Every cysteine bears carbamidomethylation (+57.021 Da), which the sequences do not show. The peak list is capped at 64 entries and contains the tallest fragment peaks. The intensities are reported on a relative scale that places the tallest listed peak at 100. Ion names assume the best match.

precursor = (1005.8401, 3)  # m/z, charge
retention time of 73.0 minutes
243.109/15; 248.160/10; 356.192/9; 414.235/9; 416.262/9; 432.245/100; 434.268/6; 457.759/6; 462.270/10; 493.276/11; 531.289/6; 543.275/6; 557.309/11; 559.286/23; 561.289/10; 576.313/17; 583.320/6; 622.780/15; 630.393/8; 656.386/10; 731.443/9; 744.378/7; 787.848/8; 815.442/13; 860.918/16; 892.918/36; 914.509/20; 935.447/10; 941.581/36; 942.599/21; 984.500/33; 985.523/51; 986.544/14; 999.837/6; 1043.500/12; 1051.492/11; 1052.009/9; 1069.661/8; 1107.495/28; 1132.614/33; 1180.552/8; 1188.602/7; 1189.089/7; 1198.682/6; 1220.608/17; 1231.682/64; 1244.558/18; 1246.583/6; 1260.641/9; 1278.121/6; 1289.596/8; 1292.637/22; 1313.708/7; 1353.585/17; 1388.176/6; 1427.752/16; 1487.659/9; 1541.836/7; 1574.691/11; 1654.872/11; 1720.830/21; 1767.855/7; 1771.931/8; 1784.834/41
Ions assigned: 248.160 is y2, 414.235 is y4-H2O, 432.245 is y4, 457.759 is b9++, 462.270 is b4, 493.276 is b10++, 543.275 is y5-H2O, 557.309 is internal PAAVAF, 559.286 is b5-NH3, 561.289 is y5, 576.313 is b5, 622.780 is y11++, 787.848 is y14++, 815.442 is b8, 860.918 is y16-CH4SO++, 892.918 is y16++, 914.509 is b9, 935.447 is y8, 984.500 is p-CH4SO+++, 999.837 is p-H2O+++, 1043.500 is y10-CH4SO, 1107.495 is y10, 1132.614 is b11, 1180.552 is y11-CH4SO, 1188.602 is y23-CH4SO++, 1220.608 is y23++, 1231.682 is b12, 1244.558 is y11, 1292.637 is b24++, 1487.659 is y13, 1574.691 is y14, 1720.830 is y16-CH4SO, 1784.834 is y16
Top candidate: KIGYNPAAVAFVPISGWHGDNM[+15.9949]LEPSTK (confident)
Mods: oxidation on M22
Elemental formula: C137H207N35O40S
Cleavages seen: 15 of 27
Precursor neutral mass: 3014.498 Da
Order taken from the database: K1-Y4, P6-A8, P13-I14, G16-W17, G19-D20, N21-L23, P25-S26, T27-K28

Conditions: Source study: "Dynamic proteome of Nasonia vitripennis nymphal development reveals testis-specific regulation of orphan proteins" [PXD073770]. Material from Nasonia vitripennis was analysed. The sample was digested using trypsin. Note that the instrument was Q Exactive HF.